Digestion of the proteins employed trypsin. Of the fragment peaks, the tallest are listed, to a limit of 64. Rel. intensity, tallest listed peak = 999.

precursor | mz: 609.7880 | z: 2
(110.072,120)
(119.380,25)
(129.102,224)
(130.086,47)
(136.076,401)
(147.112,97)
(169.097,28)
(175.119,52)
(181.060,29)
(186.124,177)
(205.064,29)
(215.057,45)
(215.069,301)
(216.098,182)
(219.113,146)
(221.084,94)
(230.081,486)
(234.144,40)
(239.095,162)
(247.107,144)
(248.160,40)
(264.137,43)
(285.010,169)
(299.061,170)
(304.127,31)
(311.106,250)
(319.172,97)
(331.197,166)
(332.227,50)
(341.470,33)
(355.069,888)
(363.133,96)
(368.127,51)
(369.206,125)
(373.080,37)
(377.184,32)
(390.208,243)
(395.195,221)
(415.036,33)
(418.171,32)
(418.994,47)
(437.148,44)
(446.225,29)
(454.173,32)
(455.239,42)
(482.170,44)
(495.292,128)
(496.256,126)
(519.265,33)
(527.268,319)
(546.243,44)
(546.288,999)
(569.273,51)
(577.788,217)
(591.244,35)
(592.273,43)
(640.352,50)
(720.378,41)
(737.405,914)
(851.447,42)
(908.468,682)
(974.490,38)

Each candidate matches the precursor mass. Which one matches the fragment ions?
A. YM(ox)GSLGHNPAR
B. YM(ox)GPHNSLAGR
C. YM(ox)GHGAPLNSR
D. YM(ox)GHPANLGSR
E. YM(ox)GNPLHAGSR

Option E.

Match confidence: 99%
Interpreted peaks: 110.072 is Imm-H | 136.076 is Imm-Y | 175.119 is y(1) | 216.098 is int. AGS | 247.107 is b(2)-CH4SO | 264.137 is y(5)^2 | 304.127 is b(3)-CH4SO | 311.106 is b(2) | 319.172 is y(3) | 368.127 is b(3) | 369.206 is y(7)^2 | 390.208 is y(4) | 418.171 is b(4)-CH4SO | 446.225 is y(9)-NH3^2 | 454.173 is a(4) | 482.170 is b(4) | 527.268 is y(5) | 577.788 is parent-CH4SO^2 | 640.352 is y(6) | 720.378 is y(7)-NH3 | 737.405 is y(7) | 851.447 is y(8) | 908.468 is y(9)